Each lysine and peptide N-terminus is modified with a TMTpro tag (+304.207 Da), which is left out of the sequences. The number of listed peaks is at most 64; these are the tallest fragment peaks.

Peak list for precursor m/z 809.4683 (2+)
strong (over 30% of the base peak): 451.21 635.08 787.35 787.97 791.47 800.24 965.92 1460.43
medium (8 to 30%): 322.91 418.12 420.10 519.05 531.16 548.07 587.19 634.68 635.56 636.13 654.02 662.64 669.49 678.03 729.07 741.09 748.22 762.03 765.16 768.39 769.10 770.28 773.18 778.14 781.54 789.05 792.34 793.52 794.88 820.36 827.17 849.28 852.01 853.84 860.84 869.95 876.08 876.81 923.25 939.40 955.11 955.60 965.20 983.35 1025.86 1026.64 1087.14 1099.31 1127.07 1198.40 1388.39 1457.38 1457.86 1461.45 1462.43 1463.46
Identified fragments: 451.21 -> y1+ +K | 635.08 -> y3+ +PS | 748.22 -> y4+ +L | 849.28 -> y5+ +T | 1099.31 -> y7+ +SY | 1198.40 -> y8+ +V | 420.10 -> b1+ +D | 519.05 -> b2+ +V | 769.10 -> b4+ +SY | 983.35 -> b6+ +TL | 965.20 -> b6-H2O+ | 800.24 -> precursor-H2O++ | 770.28 -> b4+ isotope
Best match: DVSYTLPSK 0.98
Mods: only the fixed ones
Molecular formula: C61[13C]14H122N12[15N]4O22
Calculated monoisotopic mass: 1616.9271 Da
Precursor mass error: -3.1 ppm
Bonds covered: 6 of 8

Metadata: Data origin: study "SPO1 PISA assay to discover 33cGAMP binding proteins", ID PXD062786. The origin of the sample is Bacillus phage SPO1. The sample: material: phage-infected cell lysate; extract: soluble protein after heat treatment (PISA); multiplexed conditions: buffer control, 3′3′-cGAMP 200 µM, 3′3′-cGG 200 µM; heat gradient 48–58 °C. Proteins were digested with trypsin. Precursors were fragmented using CID; instrument: Orbitrap Eclipse. Fragment tolerance: 0.5 m/z.